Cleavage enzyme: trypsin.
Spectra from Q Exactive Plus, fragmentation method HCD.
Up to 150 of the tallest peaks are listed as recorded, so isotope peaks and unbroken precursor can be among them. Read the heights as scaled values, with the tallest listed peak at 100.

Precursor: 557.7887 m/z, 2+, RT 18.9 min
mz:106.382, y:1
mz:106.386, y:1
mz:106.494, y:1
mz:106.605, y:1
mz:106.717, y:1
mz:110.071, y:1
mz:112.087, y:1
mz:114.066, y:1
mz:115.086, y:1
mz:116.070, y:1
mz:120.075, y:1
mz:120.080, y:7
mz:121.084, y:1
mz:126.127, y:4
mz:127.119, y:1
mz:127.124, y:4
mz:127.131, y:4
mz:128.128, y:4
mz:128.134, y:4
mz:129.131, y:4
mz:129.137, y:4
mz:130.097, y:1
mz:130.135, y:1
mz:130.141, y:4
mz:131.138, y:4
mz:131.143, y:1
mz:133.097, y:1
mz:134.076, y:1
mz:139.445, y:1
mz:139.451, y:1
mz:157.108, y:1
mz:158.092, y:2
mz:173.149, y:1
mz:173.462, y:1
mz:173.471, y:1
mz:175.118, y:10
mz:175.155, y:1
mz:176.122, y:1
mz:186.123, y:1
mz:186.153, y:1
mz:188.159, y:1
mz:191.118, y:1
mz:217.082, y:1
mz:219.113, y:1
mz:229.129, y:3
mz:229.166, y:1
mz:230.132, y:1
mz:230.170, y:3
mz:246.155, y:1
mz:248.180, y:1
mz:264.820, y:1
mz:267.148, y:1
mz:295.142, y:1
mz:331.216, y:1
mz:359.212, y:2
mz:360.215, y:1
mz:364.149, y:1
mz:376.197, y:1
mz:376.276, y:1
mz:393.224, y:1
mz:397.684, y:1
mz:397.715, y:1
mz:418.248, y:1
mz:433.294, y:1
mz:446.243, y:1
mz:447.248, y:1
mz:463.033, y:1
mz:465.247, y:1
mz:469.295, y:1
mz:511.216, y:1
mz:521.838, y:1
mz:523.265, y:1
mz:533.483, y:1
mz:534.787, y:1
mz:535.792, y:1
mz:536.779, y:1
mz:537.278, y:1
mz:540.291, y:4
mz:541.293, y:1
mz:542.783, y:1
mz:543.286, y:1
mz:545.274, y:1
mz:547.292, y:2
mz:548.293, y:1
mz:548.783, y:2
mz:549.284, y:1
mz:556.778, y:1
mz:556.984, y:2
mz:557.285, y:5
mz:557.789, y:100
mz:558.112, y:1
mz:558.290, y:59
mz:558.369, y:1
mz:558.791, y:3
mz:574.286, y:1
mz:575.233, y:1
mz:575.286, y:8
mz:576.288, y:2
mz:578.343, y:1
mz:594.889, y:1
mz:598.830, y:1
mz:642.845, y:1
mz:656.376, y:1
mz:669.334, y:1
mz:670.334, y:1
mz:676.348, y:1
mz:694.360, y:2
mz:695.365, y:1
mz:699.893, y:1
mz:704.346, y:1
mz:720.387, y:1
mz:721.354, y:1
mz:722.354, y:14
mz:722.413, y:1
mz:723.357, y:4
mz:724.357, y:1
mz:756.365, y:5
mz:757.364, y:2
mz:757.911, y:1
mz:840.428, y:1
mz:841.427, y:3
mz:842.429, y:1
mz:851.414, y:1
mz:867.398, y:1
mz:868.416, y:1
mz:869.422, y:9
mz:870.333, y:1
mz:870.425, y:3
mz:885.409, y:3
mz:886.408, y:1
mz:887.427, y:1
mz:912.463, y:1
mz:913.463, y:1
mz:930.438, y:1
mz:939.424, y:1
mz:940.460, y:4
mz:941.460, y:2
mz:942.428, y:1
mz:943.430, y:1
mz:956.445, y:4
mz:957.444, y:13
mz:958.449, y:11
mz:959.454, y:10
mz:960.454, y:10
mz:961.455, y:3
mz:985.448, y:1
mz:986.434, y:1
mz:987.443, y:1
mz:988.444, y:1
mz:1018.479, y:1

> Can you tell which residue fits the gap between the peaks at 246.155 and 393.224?
Between the peaks lies a gap of 147.069, matching phenylalanine (F), for which the residue mass is 147.068.

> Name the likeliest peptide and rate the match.
[+229.1629]-ESEFFAR
Assignment confidence: 0.99

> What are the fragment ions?
112.087 imm. R-17
120.080 imm. F
121.084 imm. F isotope
126.127 reporter
127.119 reporter
127.124 reporter
127.131 reporter
128.128 reporter
128.134 reporter
129.131 reporter
129.137 reporter
130.135 reporter
130.141 reporter
131.138 reporter
131.143 reporter
157.108 y_1-18
158.092 y_1-17
175.118 y_1
176.122 y_1 isotope
191.118 int FA-28
217.082 int SE
219.113 int FA
229.129 y_2-17
230.132 y_2-17 isotope
230.170 whole tag
246.155 y_2
267.148 int FF-28
295.142 int FF
331.216 a_1
359.212 b_1
360.215 b_1 isotope
364.149 int SEF
376.197 y_3-17
393.224 y_3
418.248 a_2
446.243 b_2
447.248 b_2 isotope
511.216 int SEFF
523.265 y_4-17
540.291 y_4
541.293 y_4 isotope
547.292 a_3
548.293 a_3 isotope
548.783 precursor-18^2
549.284 precursor-18^2 isotope
557.789 precursor^2
558.290 precursor^2 isotope
558.791 precursor^2 2nd isotope
575.286 b_3
576.288 b_3 isotope
669.334 y_5
670.334 y_5 isotope
694.360 a_4
695.365 a_4 isotope
704.346 b_4-18
722.354 b_4
723.357 b_4 isotope
724.357 b_4 2nd isotope
756.365 y_6
757.364 y_6 isotope
841.427 a_5
842.429 a_5 isotope
851.414 b_5-18
869.422 b_5
870.425 b_5 isotope
912.463 a_6
913.463 a_6 isotope
940.460 b_6
941.460 b_6 isotope

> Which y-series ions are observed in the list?
y1, y2, y3, y4, y5 and y6.

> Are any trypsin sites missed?
Missed sites: 0.

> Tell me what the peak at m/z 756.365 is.
Ion y_6 is the peak at m/z 756.365: the last 6 residues (SEFFAR), charge 1+.